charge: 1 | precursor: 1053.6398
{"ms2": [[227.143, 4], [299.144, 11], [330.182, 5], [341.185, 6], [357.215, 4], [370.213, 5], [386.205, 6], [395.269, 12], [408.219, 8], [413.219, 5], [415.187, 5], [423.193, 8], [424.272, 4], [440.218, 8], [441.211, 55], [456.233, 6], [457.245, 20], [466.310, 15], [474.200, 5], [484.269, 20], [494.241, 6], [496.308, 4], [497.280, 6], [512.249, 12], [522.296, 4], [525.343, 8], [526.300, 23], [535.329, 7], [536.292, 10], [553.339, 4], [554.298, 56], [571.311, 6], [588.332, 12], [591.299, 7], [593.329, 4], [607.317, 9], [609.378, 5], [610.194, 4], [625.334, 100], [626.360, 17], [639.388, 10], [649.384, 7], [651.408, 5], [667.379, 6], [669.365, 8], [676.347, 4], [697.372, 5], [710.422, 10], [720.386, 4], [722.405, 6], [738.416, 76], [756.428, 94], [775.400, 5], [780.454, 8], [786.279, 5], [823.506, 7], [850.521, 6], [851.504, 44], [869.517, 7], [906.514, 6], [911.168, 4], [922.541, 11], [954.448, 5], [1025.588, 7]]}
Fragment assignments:
* 370.213 = int(GQIA)
* 386.205 = int(SGQI)
* 395.269 = b4
* 441.211 = int(PASGQ)
* 466.310 = b5
* 525.343 = a6
* 535.329 = b6-18
* 553.339 = b6
* 554.298 = int(PASGQI)
* 571.311 = y6-17
* 588.332 = y6
* 710.422 = a8
* 738.416 = b8
* 756.428 = y8
* 823.506 = a9
* 851.504 = b9
* 869.517 = y9
* 922.541 = b10
Top hit: ALLPASGQIAL [almost certain]
Mods: none; Calculated mass: 1052.6230 Da; Explained intensity: 50%; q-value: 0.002; Protein match: Exosome complex component RRP41 (EXOSC4, Q9NPD3); Location: 188-198; Taxon: Homo sapiens; Order not shown by the fragments: A1-L2, G7-Q8

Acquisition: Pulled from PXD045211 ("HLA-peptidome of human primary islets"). Sample origin: Homo sapiens. Conditions of this sample: material: pancreatic islets; clinical group: non-diabetic donor; treatment: none (untreated); extract: HLA class I-bound peptides (W6/32 immunoprecipitation). Take into account that no protease digestion was applied to these peptides. For these measurements the instrument was timsTOF SCP.